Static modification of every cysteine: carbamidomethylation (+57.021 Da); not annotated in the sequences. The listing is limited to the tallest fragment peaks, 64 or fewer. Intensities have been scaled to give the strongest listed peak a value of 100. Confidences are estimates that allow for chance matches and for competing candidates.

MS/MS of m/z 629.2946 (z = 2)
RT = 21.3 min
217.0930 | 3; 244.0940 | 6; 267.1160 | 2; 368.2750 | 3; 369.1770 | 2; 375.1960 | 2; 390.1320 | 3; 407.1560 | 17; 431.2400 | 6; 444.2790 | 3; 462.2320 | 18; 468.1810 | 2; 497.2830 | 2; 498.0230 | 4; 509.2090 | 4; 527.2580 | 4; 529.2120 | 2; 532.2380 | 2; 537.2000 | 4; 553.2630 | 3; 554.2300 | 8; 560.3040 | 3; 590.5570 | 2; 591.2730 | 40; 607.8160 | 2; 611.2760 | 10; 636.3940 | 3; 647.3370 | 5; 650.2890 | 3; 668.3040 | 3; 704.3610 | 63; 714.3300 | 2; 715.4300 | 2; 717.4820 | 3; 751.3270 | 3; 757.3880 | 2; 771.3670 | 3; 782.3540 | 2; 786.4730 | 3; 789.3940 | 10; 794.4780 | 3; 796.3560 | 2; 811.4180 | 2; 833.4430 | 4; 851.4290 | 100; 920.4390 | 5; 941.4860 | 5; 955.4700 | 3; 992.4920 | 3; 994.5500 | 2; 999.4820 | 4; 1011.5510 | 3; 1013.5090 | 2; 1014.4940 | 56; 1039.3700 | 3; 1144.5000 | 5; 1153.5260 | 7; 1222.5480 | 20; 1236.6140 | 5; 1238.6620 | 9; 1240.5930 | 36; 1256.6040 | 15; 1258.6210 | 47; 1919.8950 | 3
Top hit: NEYFLQ[+0.9840]SEAR (near certain, 99%)
Mods: deamidation on Q6
Molecular formula: C55H80N14O20
Theoretical neutral mass: 1256.5673 Da
Precursor error: +5.8 ppm
Intensity explained: 53%
Backbone bonds with an ion: 6 of 9
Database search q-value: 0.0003
Labelled peaks:
217.0930 | 3 ?; 244.0940 | 6 b2; 267.1160 | 2 ?; 368.2750 | 3 ?; 369.1770 | 2 ?; 375.1960 | 2 y3; 390.1320 | 3 b3-NH3; 407.1560 | 17 b3; 431.2400 | 6 ?; 444.2790 | 3 ?; 462.2320 | 18 y4; 468.1810 | 2 ?; 497.2830 | 2 ?; 498.0230 | 4 ?; 509.2090 | 4 ?; 527.2580 | 4 ?; 529.2120 | 2 ?; 532.2380 | 2 ?; 537.2000 | 4 b4-NH3; 553.2630 | 3 ?; 554.2300 | 8 b4; 560.3040 | 3 ?; 590.5570 | 2 ?; 591.2730 | 40 y5; 607.8160 | 2 ?; 611.2760 | 10 ?; 636.3940 | 3 ?; 647.3370 | 5 ?; 650.2890 | 3 b5-NH3; 668.3040 | 3 ?; 704.3610 | 63 y6; 714.3300 | 2 ?; 715.4300 | 2 ?; 717.4820 | 3 ?; 751.3270 | 3 ?; 757.3880 | 2 ?; 771.3670 | 3 ?; 782.3540 | 2 ?; 786.4730 | 3 ?; 789.3940 | 10 ?; 794.4780 | 3 ?; 796.3560 | 2 b6; 811.4180 | 2 ?; 833.4430 | 4 ?; 851.4290 | 100 y7; 920.4390 | 5 ?; 941.4860 | 5 ?; 955.4700 | 3 ?; 992.4920 | 3 ?; 994.5500 | 2 ?; 999.4820 | 4 ?; 1011.5510 | 3 ?; 1013.5090 | 2 ?; 1014.4940 | 56 y8; 1039.3700 | 3 ?; 1144.5000 | 5 ?; 1153.5260 | 7 ?; 1222.5480 | 20 ?; 1236.6140 | 5 ?; 1238.6620 | 9 ?; 1240.5930 | 36 ?; 1256.6040 | 15 ?; 1258.6210 | 47 ?; 1919.8950 | 3 ?

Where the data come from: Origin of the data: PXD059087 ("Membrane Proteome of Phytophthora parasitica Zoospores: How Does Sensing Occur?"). The sample was prepared from Phytophthora nicotianae. Sample details: material: zoospore flagella membrane fraction; time: zoospore stage; medium: V8 liquid medium, then 2% water agar for 7 days, zoospores released in water; extract: membrane-enriched (Mem-PER), SDS-PAGE gel band in-gel tryptic digest. Digest: trypsin. What were the spectra measured on? timsTOF Pro.